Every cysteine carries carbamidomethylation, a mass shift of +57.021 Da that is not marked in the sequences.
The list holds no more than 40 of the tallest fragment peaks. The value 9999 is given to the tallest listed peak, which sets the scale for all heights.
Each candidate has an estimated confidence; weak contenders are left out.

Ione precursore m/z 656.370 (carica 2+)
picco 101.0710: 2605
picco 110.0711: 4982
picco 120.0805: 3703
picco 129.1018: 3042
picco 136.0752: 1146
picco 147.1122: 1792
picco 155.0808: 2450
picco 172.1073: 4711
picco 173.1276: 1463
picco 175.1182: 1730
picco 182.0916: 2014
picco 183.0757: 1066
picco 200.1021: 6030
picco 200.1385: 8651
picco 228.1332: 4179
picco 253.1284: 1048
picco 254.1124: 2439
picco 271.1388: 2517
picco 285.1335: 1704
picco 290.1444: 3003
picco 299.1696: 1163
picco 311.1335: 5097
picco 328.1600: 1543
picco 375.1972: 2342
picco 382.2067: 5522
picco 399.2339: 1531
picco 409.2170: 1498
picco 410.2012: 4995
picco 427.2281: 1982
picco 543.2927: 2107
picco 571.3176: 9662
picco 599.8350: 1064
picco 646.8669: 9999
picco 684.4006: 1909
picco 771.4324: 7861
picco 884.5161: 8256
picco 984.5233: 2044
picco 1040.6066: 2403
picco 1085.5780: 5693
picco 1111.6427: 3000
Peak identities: 147.1122 is y1; 375.1972 is y4; 571.3176 is y6; 684.4006 is y7; 771.4324 is y8; 884.5161 is y9; 1040.6066 is y11; 1111.6427 is y12; 200.1021 is b2; 271.1388 is b3; 328.1600 is b4; 427.2281 is b5; 129.1018 is y1-H2O; 182.0916 is b2-H2O; 183.0757 is b2-NH3; 253.1284 is b3-H2O; 254.1124 is b3-NH3; 311.1335 is b4-NH3; 409.2170 is b5-H2O; 410.2012 is b5-NH3; 101.0710 is a1; 172.1073 is a2; 399.2339 is a5; 646.8669 is parent-H2O 2+; 228.1332 is internal AGV; 299.1696 is internal AAGV
Suggested sequence: QAAGVISLPVGGNK isolated at M+1
Confidence in the match: probable
Mods: none
Formula: C57H99N17O18
Calculated mass: 1309.7354 Da
Bonds covered: 9 of 13
Protein: RNA-binding protein 15 (RBM15, Q96T37)
Residues: 899-912
Taxon: Homo sapiens
Measured neutral mass: 1310.725 Da (M+1 peak)
Order not shown by the fragments: Q1-A2, P9-V10, G11-N13

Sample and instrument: The sample originates from Homo sapiens. The sample: strain: K562; material: nuclei; treatment: UV crosslinking; dose: 0.4 J/cm2 UVC; extract: serial poly(A) RNA interactome capture; method: nanoLC-MS/MS Q Exactive Plus, data-dependent; fraction: strong anion exchange pH 11. The digest was prepared with trypsin. Fragment ions were generated by HCD.